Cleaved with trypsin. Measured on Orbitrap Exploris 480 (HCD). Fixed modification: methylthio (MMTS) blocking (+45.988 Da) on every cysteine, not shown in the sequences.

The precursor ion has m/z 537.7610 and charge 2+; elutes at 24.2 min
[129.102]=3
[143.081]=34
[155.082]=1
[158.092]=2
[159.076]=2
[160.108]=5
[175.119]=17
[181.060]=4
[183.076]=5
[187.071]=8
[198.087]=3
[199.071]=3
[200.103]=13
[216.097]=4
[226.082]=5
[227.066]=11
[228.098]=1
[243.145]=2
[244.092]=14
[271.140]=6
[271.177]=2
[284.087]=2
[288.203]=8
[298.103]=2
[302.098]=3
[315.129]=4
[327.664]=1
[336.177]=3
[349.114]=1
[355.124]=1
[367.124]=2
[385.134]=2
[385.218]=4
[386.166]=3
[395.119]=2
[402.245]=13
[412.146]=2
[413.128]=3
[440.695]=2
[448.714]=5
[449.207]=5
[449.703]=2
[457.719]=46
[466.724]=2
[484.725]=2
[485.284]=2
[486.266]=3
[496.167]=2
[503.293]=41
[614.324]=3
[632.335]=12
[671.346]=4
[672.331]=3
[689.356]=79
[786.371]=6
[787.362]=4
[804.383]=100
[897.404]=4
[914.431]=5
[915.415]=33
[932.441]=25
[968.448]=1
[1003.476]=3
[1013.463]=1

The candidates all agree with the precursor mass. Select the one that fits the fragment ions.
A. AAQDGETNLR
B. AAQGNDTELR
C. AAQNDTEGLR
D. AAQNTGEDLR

Choice A (AAQDGETNLR). Matched b and y ions stand at 13 for A, 8 for B, 8 for C and 8 for D.

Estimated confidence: secure, 99%
Marked peaks:
ion	m/z
b2	143.081
y1-NH3	158.092
int GE-CO	159.076
y1	175.119
int GE	187.071
int TN-H2O	198.087
int AQ	200.103
int TN	216.097
a3	243.145
int QD	244.092
b3	271.140
y2-NH3	271.177
int DGE-H2O	284.087
y2	288.203
int DGE	302.098
int AQD	315.129
y6-H2O(2+)	336.177
y3-NH3	385.218
b4	386.166
y3	402.245
y8-H2O(2+)	457.719
y8(2+)	466.724
y4-H2O	485.284
y4-NH3	486.266
y4	503.293
y5-H2O	614.324
y5	632.335
y6-H2O	671.346
y6-NH3	672.331
y6	689.356
y7-H2O	786.371
y7-NH3	787.362
y7	804.383
y8-H2O	914.431
y8-NH3	915.415
y8	932.441
y9	1003.476